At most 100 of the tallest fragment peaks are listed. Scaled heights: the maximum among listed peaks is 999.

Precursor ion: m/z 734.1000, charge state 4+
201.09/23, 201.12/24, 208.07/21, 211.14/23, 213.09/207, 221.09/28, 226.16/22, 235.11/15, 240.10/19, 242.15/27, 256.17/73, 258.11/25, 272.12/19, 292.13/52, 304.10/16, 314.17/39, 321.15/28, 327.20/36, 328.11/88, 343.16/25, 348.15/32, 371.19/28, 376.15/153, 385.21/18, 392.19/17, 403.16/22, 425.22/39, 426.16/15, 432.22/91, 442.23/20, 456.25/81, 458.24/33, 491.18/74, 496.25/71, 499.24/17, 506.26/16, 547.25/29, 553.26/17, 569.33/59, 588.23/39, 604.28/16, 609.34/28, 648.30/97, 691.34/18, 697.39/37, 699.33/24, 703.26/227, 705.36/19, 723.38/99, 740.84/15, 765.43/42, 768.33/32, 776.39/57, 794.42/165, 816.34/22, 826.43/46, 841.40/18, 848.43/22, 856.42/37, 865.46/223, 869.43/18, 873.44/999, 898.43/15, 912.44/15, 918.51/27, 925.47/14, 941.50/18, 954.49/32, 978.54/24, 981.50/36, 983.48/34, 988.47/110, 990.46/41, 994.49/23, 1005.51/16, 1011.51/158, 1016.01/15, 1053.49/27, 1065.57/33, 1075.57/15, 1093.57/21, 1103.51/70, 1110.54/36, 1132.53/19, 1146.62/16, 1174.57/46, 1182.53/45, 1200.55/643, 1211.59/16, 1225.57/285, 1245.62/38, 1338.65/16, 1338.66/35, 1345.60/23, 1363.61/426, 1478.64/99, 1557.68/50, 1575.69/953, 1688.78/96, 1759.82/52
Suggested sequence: AAIAELQEQGYALPDYPDDPKTDQER (near certain)
PTMs: none | Explained intensity: 75% | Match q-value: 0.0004 | Protein: Isocitrate dehydrogenase [NADP] (icd2, A0ABY3ZAJ5) | Protein positions: 95-120 | Taxon: Streptomyces rimosus | Stretches of unproven order: A1-I3, Q24-R26
Labelled peaks: y3 +QER at 432.22, y4 +D at 547.25, y5 +T at 648.30, y6 +K at 776.39, y7 +P at 873.44, y8 +D at 988.47, y9 +D at 1103.51, y10 +P at 1200.55, y11 +Y at 1363.61, y12 +D at 1478.64, y13 +P at 1575.69, y14 +L at 1688.78, y15 +A at 1759.82, y17^2 +GY at 990.46, b3 +AAI at 256.17, b4 +A at 327.20, b5 +E at 456.25, b6 +L at 569.33, b7 +Q at 697.39, b8 +E at 826.43, b9 +Q at 954.49, b10 +G at 1011.51, b11 +Y at 1174.57, b12 +A at 1245.62, y7-NH3 at 856.42, y10-H2O at 1182.53, y11-H2O at 1345.60, y13-H2O at 1557.68, b10-NH3 at 994.49, int(AE) at 201.09, int(LP) at 211.14, int(PD) at 213.09, int(GY) at 221.09, int(PK) at 226.16, int(YA) at 235.11, int(QE-H2O) at 240.10, int(LQ) at 242.15, int(QE) at 258.11, int(GYA) at 292.13, int(IAE) at 314.17, int(PDD) at 328.11, int(ELQ) at 371.19, int(PDY) at 376.15, int(AIAE) at 385.21, int(AELQ) at 442.23, int(DYPD) at 491.18, int(PDDPK) at 553.26, int(PDYPD) at 588.23, int(PKTDQE) at 699.33, int(PDYPDD) at 703.26

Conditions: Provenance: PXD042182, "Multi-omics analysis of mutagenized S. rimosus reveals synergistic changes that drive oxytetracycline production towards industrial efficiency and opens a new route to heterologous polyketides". Species: Streptomyces rimosus subsp. rimosus. The sample: material: cells. The digesting enzyme was trypsin. What were the spectra measured on? Q Exactive HF. Where isotope peaks gave a fragment's charge, it was converted to its singly charged m/z.